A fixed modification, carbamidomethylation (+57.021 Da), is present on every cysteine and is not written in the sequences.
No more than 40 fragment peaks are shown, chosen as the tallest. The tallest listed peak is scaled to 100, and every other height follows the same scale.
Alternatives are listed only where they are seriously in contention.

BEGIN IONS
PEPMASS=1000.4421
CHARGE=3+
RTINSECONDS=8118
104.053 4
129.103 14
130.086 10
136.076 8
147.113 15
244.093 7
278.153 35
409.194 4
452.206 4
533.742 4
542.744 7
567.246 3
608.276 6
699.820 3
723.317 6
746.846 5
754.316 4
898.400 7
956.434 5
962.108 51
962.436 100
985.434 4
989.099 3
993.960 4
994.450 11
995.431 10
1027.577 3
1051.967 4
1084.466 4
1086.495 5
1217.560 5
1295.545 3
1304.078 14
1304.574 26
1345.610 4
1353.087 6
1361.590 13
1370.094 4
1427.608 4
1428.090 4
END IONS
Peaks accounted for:
y1 +K	147.11
y2 +M	278.15
y5 +SSD	567.25
y8 +PSF	898.40
y10 +YR	1217.56
y11 +Q	1345.61
y12 2+ +F	746.85
b3 +N[Deamidated]HR	409.19
b7	723.32
b10 +PTY	1084.47
b10 2+	542.74
b13 2+ +MYE	754.32
b22 2+	1304.08
b23 2+ +D	1361.59
y1-H2O	129.10
y1-NH3	130.09
b9-H2O 2+	452.21
b10-H2O 2+	533.74
b22-NH3 2+	1295.55
b23-NH3 2+	1353.09
precursor-H2O 3+	994.45
internal DAG	244.09
imm. M	104.05
imm. Y	136.08
b22 2+ isotope	1304.57
Peptide: N[Deamidated]HRDAGAPTYMYEFQYRPSFSSDMK
Estimated confidence: 99%
Modifications: deamidation on N1
Molecular formula: C132H187N35O42S2
Mass error: +1.0 ppm
Bonds covered: 11 of 24

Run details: The sample originates from Homo sapiens. Sample conditions: method: Q Exactive, LC-MS/MS. Protein cleavage by trypsin. The technique used to fragment the peptides was HCD.